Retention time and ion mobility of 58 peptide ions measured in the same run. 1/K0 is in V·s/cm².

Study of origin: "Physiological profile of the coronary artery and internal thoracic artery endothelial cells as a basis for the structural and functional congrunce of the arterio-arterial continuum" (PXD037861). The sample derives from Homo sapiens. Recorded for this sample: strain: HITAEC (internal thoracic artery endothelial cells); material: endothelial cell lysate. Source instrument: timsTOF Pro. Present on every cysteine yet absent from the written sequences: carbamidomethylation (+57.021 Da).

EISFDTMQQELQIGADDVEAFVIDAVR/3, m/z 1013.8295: 47.5 min, 1/K0 1.178
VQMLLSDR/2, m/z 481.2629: 16.6 min, 1/K0 0.855
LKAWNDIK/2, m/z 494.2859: 13.0 min, 1/K0 0.874
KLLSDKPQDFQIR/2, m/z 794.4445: 16.9 min, 1/K0 1.073
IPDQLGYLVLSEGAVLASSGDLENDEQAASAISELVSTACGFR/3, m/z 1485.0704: 47.3 min, 1/K0 1.256
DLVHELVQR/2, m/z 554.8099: 22.9 min, 1/K0 0.893
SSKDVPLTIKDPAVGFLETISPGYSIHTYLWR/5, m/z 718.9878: 40.2 min, 1/K0 1.031
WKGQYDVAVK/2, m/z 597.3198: 12.8 min, 1/K0 0.913
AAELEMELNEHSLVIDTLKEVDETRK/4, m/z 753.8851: 34.4 min, 1/K0 0.972
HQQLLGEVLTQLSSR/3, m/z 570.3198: 32.4 min, 1/K0 0.882
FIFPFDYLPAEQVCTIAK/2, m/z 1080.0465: 43.6 min, 1/K0 1.240
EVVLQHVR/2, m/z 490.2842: 9.8 min, 1/K0 0.865
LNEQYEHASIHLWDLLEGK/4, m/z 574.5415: 34.6 min, 1/K0 0.906
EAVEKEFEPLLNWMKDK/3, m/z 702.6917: 35.0 min, 1/K0 0.961
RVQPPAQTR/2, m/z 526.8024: 6.3 min, 1/K0 0.889
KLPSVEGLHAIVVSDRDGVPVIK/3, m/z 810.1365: 28.3 min, 1/K0 1.087
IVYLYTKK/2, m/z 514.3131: 12.5 min, 1/K0 0.874
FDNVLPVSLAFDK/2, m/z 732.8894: 35.0 min, 1/K0 1.012
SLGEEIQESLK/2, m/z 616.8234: 23.0 min, 1/K0 0.949
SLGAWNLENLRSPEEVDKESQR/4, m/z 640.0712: 25.4 min, 1/K0 0.900
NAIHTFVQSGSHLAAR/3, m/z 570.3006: 16.4 min, 1/K0 0.870
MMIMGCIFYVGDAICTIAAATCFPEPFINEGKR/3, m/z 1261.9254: 47.1 min, 1/K0 1.275
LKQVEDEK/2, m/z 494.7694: 5.9 min, 1/K0 0.858
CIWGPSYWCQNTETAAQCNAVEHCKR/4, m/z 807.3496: 24.3 min, 1/K0 0.975
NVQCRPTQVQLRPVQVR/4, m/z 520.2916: 14.9 min, 1/K0 0.872
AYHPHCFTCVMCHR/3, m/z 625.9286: 11.9 min, 1/K0 0.893
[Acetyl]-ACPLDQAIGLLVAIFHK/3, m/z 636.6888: 47.9 min, 1/K0 0.939
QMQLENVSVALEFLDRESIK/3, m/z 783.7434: 40.5 min, 1/K0 1.035
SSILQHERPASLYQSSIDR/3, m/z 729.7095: 17.8 min, 1/K0 0.936
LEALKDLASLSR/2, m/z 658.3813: 25.1 min, 1/K0 1.013
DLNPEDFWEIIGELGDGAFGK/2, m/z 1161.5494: 47.4 min, 1/K0 1.232
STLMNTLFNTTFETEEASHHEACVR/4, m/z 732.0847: 32.6 min, 1/K0 0.985
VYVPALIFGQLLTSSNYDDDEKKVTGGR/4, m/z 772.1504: 41.4 min, 1/K0 1.001
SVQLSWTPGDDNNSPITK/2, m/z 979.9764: 24.7 min, 1/K0 1.151
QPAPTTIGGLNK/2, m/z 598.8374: 13.8 min, 1/K0 0.934
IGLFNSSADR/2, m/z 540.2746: 18.4 min, 1/K0 0.868
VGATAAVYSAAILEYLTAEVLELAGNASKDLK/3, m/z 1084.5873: 47.7 min, 1/K0 1.272
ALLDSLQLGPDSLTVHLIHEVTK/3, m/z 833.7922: 40.0 min, 1/K0 1.089
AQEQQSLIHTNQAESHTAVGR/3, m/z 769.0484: 10.8 min, 1/K0 0.994
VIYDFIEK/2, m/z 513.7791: 23.5 min, 1/K0 0.867
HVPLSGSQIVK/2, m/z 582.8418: 12.0 min, 1/K0 0.931
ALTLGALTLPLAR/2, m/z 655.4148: 37.5 min, 1/K0 1.050
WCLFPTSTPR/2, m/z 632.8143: 29.2 min, 1/K0 0.940
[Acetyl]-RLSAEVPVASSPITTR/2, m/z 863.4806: 41.5 min, 1/K0 1.135
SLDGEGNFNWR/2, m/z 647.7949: 21.1 min, 1/K0 0.938
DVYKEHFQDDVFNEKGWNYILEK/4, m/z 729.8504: 31.1 min, 1/K0 0.994
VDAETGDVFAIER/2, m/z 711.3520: 23.0 min, 1/K0 0.999
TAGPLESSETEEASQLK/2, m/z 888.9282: 17.1 min, 1/K0 1.084
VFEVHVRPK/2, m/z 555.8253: 8.9 min, 1/K0 0.926
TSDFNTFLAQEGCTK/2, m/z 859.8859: 24.3 min, 1/K0 1.088
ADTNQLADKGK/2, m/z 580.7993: 6.2 min, 1/K0 0.929
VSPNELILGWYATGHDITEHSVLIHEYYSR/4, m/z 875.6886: 40.2 min, 1/K0 1.076
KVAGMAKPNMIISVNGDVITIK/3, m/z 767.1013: 28.1 min, 1/K0 0.966
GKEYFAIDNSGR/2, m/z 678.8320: 14.1 min, 1/K0 0.976
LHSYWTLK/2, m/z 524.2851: 9.4 min, 1/K0 0.897
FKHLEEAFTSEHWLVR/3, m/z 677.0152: 24.9 min, 1/K0 0.951
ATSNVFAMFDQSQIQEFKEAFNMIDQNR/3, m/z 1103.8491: 46.4 min, 1/K0 1.218
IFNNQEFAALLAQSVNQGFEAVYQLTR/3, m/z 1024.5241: 47.4 min, 1/K0 1.092